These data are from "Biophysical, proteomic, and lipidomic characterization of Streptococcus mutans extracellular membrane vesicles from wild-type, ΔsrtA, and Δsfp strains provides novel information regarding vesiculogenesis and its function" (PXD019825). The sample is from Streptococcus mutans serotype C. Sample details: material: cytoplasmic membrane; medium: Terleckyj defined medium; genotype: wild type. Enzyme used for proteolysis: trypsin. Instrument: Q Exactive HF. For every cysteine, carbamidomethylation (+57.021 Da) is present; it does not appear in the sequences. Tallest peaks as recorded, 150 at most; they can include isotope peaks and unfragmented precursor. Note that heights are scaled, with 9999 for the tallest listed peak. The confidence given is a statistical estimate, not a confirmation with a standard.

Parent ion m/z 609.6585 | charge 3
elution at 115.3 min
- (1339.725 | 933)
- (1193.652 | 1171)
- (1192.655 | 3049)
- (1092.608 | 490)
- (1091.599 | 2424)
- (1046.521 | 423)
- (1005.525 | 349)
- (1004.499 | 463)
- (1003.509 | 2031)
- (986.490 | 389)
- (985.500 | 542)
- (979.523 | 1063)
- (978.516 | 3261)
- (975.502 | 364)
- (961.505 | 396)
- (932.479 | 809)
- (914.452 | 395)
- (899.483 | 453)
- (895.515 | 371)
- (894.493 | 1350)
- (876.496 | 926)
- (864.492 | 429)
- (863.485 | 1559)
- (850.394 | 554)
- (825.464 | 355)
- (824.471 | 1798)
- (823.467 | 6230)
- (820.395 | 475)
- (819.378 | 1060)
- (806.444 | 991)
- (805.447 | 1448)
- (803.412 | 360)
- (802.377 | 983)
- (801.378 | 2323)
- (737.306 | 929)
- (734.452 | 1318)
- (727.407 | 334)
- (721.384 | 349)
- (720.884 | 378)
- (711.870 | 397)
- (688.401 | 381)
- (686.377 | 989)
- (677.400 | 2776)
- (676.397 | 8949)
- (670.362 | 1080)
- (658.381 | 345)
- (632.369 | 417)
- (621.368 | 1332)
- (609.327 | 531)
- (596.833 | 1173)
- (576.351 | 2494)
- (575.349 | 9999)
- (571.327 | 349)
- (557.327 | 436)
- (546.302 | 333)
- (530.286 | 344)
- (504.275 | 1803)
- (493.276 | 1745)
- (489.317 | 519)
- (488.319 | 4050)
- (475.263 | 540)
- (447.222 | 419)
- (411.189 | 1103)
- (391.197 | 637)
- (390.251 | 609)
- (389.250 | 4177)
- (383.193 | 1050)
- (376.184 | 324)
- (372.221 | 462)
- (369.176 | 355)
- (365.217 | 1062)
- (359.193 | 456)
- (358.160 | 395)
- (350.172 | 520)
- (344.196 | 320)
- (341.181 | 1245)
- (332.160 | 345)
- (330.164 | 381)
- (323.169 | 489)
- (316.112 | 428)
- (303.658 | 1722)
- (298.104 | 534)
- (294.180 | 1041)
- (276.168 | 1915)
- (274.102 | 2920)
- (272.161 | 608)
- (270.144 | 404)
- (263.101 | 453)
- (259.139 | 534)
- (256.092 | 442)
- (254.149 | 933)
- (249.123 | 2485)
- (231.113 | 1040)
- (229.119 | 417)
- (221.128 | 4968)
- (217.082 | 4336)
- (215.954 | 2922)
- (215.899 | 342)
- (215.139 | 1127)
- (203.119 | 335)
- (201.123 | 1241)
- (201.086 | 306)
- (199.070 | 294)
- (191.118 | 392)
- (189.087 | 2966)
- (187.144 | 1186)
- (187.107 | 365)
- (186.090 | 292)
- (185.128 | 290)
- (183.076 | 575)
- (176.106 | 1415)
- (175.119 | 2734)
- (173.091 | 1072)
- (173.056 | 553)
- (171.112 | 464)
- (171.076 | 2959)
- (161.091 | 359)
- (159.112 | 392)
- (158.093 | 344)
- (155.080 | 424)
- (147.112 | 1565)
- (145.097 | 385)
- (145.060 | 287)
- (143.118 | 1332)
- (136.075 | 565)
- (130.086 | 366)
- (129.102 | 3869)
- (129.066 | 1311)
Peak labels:
- b2+, 217.082
- y1-H2O+, 129.102
- y8+, 978.516
- y10+, 1192.655
- a2+, 189.087
- b3+, 274.102
- y9+, 1091.599
- y4+, 493.276
- y1+, 147.112
- y7+, 863.485
- y5+, 621.368
- y6+, 734.452
- y10++, 596.833
- y10+ isotope, 1193.652
- y11++, 670.362
- y8+ isotope, 979.523
- y3+, 365.217
- y2+, 294.180
- int GLT-H2O, 254.149
- y11+, 1339.725
- int GLT, 272.161
- y4-H2O+, 475.263
- int TFT, 350.172
- y9+ isotope, 1092.608
- b3-H2O+, 256.092
- y7+ isotope, 864.492
- y8-NH3+, 961.505
- int LDE, 358.160
- int TLD, 330.164
- y12++, 720.884
- y1-NH3+, 130.086
- b4-H2O+, 369.176
- y12++ isotope, 721.384
- int TFT-H2O, 332.160
- y9++, 546.302
- b2-H2O+, 199.070
Proposed peptide: TDGLTFTLDELKQAFK, 0.99
Molecular formula: C83H131N19O27; Theoretical neutral mass: 1825.9462 Da; Mass error: +4.1 ppm; Cleavages seen: 14 of 15; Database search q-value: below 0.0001; From protein: Glucosyltransferase-S (gtfD, P49331); Location: 603-618; Protein's organism: Streptococcus mutans; Neutral mass: 1825.954 Da; Order taken from the database: T1-D2
Likely interfering peptide: EADIKFDLAFTSVLTR, 3+, precursor 609.33. Ions: y1+ 175.119, b2+ 201.086, y2+ 276.168, b3+ 316.112, y3+ 389.250, y4+ 488.319, y5+ 575.349, y6+ 676.397, y7+ 823.467, b9+ 1003.509